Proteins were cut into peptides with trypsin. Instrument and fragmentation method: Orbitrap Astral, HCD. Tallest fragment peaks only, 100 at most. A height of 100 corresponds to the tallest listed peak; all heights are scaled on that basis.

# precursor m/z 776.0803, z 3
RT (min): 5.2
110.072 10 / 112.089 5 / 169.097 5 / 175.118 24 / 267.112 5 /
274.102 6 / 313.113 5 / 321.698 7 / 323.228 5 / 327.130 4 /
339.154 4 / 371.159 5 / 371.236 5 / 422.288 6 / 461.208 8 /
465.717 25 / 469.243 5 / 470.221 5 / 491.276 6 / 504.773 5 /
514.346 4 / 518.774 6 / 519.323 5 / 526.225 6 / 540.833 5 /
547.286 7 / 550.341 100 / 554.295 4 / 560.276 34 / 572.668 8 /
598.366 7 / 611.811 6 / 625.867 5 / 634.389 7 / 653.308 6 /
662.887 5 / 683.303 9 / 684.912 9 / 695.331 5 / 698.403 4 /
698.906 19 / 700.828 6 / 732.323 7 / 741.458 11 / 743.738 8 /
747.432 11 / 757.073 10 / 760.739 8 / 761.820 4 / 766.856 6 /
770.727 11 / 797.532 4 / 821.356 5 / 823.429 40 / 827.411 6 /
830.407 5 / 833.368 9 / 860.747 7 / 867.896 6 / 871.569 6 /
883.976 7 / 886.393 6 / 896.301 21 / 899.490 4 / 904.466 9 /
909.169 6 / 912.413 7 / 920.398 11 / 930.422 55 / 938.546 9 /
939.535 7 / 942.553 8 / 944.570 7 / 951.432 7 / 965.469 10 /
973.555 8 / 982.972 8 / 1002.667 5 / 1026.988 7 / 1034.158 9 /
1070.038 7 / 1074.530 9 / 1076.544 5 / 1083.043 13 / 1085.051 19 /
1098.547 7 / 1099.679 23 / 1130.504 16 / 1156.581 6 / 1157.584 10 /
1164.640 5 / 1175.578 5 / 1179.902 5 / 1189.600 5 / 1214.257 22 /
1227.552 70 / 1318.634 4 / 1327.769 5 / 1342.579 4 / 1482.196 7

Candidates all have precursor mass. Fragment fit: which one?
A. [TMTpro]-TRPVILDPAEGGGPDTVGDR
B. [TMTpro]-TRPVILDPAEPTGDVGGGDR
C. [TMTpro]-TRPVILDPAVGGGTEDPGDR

Answer: B

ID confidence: firm
What each peak is: y1 +R 175.118; y5 461.208; y6 +V 560.276; y8 +GD 732.323; y9 +T 833.368; y10 +P 930.422; y10^2+ 465.717; y12 +AE 1130.504; y13 +P 1227.552; y14 +D 1342.579; b5 871.569; b7 +LD 1099.679; b7^2+ 550.341; b9^2+ +PA 634.389; b10^2+ +E 698.906; b11^2+ +P 747.432; b14^2+ +TGD 883.976; y10-H2O 912.413; b3-NH3^2+ 321.698; b4-NH3 741.458; b9-NH3^2+ 625.867; internal PA 169.097; internal TGD 274.102; internal PTGDV 470.221